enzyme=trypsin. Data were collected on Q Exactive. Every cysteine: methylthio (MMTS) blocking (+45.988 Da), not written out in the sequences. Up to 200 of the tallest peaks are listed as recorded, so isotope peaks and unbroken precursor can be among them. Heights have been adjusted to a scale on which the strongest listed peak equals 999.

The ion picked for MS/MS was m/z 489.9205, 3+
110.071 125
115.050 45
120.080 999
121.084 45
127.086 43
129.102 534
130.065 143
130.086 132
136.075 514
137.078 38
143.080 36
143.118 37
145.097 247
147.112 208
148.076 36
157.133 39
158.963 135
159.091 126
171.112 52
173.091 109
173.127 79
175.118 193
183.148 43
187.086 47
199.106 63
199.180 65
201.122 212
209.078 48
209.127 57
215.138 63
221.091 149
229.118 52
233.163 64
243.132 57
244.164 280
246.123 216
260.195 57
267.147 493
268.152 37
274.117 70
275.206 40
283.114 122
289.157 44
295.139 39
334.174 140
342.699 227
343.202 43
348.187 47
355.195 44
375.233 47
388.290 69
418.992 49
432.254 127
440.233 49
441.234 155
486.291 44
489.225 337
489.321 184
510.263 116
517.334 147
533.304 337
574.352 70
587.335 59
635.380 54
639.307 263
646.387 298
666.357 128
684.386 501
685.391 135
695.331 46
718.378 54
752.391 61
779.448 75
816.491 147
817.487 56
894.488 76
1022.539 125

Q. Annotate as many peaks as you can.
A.
mz,ion
147.112,y(1)
275.206,y(2)
388.290,y(3)
517.334,y(4)
894.488,y(7)
1022.539,y(8)
173.091,b(2)
129.102,y(1)-H2O
130.086,y(1)-NH3
145.097,a(2)
136.075,imm(Y)
159.091,imm(W)
137.078,imm(Y) isotope

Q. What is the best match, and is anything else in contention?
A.
1. ATSWQDYVEIKK - 99%

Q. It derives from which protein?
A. S-formylglutathione hydrolase (YJL068C, P40363), residues 259 to 270.

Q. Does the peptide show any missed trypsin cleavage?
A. 1 missed: after K11.

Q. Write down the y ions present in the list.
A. y1, y2, y3, y4, y7 and y8.

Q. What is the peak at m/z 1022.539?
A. Assignment for m/z 1022.539: y(8), i.e. the last 8 residues (QDYVEIKK), charge 1+.